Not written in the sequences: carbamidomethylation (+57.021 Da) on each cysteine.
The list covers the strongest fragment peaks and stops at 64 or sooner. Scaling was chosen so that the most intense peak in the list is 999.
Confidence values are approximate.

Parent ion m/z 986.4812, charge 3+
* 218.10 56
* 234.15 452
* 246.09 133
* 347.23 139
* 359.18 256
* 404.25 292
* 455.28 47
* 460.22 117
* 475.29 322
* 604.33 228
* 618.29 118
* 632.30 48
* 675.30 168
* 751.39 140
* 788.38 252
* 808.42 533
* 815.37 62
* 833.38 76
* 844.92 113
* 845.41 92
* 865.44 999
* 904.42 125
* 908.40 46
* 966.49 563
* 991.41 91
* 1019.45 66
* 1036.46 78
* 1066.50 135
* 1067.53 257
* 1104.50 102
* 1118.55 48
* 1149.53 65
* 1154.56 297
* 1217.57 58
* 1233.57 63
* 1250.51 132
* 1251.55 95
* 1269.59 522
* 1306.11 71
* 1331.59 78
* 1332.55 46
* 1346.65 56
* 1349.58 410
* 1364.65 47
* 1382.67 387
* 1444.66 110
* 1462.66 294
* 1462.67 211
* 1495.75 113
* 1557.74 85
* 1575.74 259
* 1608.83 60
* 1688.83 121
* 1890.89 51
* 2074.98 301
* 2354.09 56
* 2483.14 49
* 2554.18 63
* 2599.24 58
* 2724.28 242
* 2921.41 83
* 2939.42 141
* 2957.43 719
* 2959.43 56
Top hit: NMITGTSQADCAVLIIDSTTGGFEAGISK (prob. 0.99)
Calculated mass: 2956.4158 Da
Error: +2.0 ppm
Backbone bonds with an ion: 23 of 28
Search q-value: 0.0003
Order not fixed by the main ion series: N1-M2, G5-T6, S7-Q8, C11-A12, S28-K29
Fragment ions: [(218.10, "a2"), (234.15, "y2"), (246.09, "b2"), (347.23, "y3"), (359.18, "b3"), (404.25, "y4"), (455.28, "internal-LIID"), (460.22, "b4"), (475.29, "y5"), (604.33, "y6"), (618.29, "b6"), (751.39, "y7"), (808.42, "y8"), (815.37, "b8-H2O"), (833.38, "b8"), (865.44, "y9"), (904.42, "b9"), (966.49, "y10"), (1019.45, "b10"), (1067.53, "y11"), (1118.55, "y22-NH3 2+"), (1154.56, "y12"), (1250.51, "b12"), (1269.59, "y13"), (1331.59, "b13-H2O"), (1332.55, "b13-NH3"), (1349.58, "b13"), (1364.65, "y14-H2O"), (1382.67, "y14"), (1444.66, "b14-H2O"), (1462.67, "b14"), (1495.75, "y15"), (1557.74, "b15-H2O"), (1575.74, "b15"), (1608.83, "y16"), (1688.83, "b16"), (1890.89, "b18"), (2074.98, "b20-H2O"), (2354.09, "b23"), (2483.14, "b24"), (2554.18, "b25"), (2599.24, "y26"), (2724.28, "b27"), (2957.43, "precursor")]

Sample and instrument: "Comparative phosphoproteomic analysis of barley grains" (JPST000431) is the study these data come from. Sample details: organism: Hordeum vulgare; material: seed embryo; extract: phosphopeptide enrichment (HAMMOC). Proteins were subjected to digestion with trypsin. For these measurements the instrument was TripleTOF 5600.